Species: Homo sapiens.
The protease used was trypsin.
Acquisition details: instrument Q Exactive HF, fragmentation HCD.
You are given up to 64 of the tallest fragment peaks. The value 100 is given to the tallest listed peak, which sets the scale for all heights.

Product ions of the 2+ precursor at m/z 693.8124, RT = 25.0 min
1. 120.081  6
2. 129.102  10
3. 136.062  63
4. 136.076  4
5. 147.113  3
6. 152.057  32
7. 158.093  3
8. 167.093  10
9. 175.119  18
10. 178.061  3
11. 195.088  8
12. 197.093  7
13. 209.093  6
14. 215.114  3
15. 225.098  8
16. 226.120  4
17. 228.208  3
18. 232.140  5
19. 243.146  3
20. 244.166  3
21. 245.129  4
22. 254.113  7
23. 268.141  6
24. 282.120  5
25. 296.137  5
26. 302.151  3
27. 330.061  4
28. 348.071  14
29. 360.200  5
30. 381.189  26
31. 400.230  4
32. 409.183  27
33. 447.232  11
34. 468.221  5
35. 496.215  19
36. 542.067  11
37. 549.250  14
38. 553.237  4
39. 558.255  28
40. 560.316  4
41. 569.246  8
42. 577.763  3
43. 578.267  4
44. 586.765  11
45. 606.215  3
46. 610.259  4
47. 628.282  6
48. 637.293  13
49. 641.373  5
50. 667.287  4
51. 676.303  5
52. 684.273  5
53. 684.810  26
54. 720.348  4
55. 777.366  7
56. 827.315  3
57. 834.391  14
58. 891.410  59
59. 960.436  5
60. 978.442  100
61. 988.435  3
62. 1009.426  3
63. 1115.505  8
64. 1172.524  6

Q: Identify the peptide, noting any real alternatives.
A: [+42.0106]-ATGHSGGGC[+57.0215]ISQGR - fairly confident, 90%

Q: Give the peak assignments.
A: 158.093 = y1-NH3 | 167.093 = internal GH-CO | 175.119 = y1 | 195.088 = internal GH | 197.093 = b2-H2O | 215.114 = y2-NH3 | 225.098 = internal HS | 232.140 = y2 | 254.113 = b3-H2O | 282.120 = internal GHS | 296.137 = internal TGH | 360.200 = y3 | 381.189 = a4 | 409.183 = b4 | 447.232 = y4 | 468.221 = a5 | 496.215 = b5 | 549.250 = y11-H2O++ | 553.237 = b6 | 558.255 = y11++ | 560.316 = y5 | 569.246 = b12-H2O++ | 577.763 = y12-H2O++ | 578.267 = y12-H2O++ 13C | 586.765 = y12++ | 610.259 = b7 | 628.282 = y13-H2O++ | 637.293 = y13++ | 684.810 = parent-H2O++ | 720.348 = y6 | 777.366 = y7 | 827.315 = b9 | 834.391 = y8 | 891.410 = y9 | 960.436 = y10-H2O | 978.442 = y10 | 1009.426 = b11-H2O | 1115.505 = y11 | 1172.524 = y12

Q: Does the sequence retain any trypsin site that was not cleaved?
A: Missed cleavages: none.

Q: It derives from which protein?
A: Ketosamine-3-kinase (FN3KRP, Q9HA64), residues 16 to 29.